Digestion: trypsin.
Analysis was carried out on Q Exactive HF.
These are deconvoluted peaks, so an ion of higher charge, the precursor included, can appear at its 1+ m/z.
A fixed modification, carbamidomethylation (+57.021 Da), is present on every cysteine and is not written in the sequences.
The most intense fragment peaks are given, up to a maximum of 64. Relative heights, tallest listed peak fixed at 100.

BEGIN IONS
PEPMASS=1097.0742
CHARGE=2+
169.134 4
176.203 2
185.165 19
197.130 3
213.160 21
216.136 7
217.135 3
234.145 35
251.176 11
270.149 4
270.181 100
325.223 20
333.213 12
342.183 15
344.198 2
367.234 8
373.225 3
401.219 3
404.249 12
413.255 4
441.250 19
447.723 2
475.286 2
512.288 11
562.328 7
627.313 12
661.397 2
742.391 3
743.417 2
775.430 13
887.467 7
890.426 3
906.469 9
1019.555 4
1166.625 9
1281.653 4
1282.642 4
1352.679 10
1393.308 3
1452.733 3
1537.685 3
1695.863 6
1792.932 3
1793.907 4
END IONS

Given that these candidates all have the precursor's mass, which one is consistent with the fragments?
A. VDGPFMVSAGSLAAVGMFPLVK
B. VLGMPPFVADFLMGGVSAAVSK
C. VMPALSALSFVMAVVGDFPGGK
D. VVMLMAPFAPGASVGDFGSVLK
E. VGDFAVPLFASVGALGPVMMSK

B = VLGMPPFVADFLMGGVSAAVSK. For the b and y ions, the match counts are 0 for A, 18 for B, 1 for C, 1 for D and 1 for E.

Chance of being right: 99%
What each peak is: 234.145 (y2); 333.213 (y3); 404.249 (y4); 475.286 (y5); 562.328 (y6); 661.397 (y7); 775.430 (y9); 906.469 (y10); 1019.555 (y11); 1166.625 (y12); 1281.653 (y13); 1352.679 (y14); 1695.863 (y17); 1792.932 (y18); 213.160 (b2); 270.181 (b3); 401.219 (b4); 742.391 (b7); 216.136 (y2-18); 185.165 (a2); 373.225 (a4); 342.183 (PPF internal); 344.198 (PFV internal); 441.250 (PPFV internal); 512.288 (PPFVA internal); 627.313 (PPFVAD internal)